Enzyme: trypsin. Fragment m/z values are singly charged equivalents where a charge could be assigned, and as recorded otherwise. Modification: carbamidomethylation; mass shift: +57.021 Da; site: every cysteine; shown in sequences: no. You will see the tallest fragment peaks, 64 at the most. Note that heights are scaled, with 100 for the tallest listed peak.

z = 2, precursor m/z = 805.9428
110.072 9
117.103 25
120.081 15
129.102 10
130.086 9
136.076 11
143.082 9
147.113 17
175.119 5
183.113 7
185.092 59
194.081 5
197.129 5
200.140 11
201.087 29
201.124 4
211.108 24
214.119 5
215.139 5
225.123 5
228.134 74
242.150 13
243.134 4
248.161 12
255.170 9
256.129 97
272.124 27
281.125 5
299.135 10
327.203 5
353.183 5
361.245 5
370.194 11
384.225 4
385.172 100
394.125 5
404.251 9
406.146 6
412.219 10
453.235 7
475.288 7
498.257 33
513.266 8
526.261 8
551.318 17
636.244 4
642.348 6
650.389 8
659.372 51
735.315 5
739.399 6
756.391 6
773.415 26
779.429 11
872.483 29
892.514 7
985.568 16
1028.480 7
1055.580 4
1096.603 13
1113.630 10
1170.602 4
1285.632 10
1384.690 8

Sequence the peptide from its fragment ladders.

Charge 2+ and m/z 805.9428 put the neutral mass of the precursor at 1609.871 Da.

Start at 19.018 (water plus a proton) and follow the y series from the C-terminus:
y1 147.113: +128.095 = K
y2 248.161: +101.048 = T
y3 361.245: +113.084 = L/I
y4 475.288: +114.043 = N
y6 659.372: +184.084 = a gap (could be P + S, in either order)
y7 773.415: +114.043 = N
y8 872.483: +99.068 = V
y9 985.568: +113.085 = L/I
y10 1113.630: +128.062 = Q
Remainder from the last y ion to MH+: 497.25 = a gap, not read here

From the N-terminus, the b series, with one proton (1.007) as its origin:
b2 185.092: +184.085 = a gap (could be P + S, in either order)
b3 256.129: +71.037 = A
b4 385.172: +129.043 = E
b5 498.257: +113.085 = L/I
b7 739.399: +241.142 = a gap (could be L/I + Q, in either order)

That gives {184.085}AELQLVN{184.084}NLTK; these steps do not settle the rest. Each L may be isoleucine.

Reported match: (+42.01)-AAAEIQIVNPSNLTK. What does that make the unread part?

Gap 184.085 -> (+42.01)-AA (184.085)
Gap 184.084 -> PS (184.085)
Its calculated mass is 1609.868 Da, and the precursor gives 1609.871.

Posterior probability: 99%
Matched peaks: [(147.113, "y1+"), (248.161, "y2+"), (361.245, "y3+"), (475.288, "y4+"), (659.372, "y6+"), (773.415, "y7+"), (872.483, "y8+"), (985.568, "y9+"), (1113.630, "y10+"), (185.092, "b2+"), (256.129, "b3+"), (385.172, "b4+"), (498.257, "b5+"), (739.399, "b7+"), (129.102, "y1-H2O+"), (130.086, "y1-NH3+"), (642.348, "y6-NH3+"), (756.391, "y7-NH3+"), (1096.603, "y10-NH3+"), (228.134, "a3+"), (143.082, "AA internal"), (197.129, "LT-H2O internal"), (201.087, "AE internal"), (214.119, "VN internal"), (215.139, "LT internal"), (225.123, "EI-H2O internal"), (242.150, "IQ internal"), (243.134, "EI internal"), (272.124, "AAE internal"), (281.125, "NPS-H2O internal"), (299.135, "NPS internal"), (327.203, "IVN internal"), (412.219, "PSNL internal"), (513.266, "PSNLT internal")]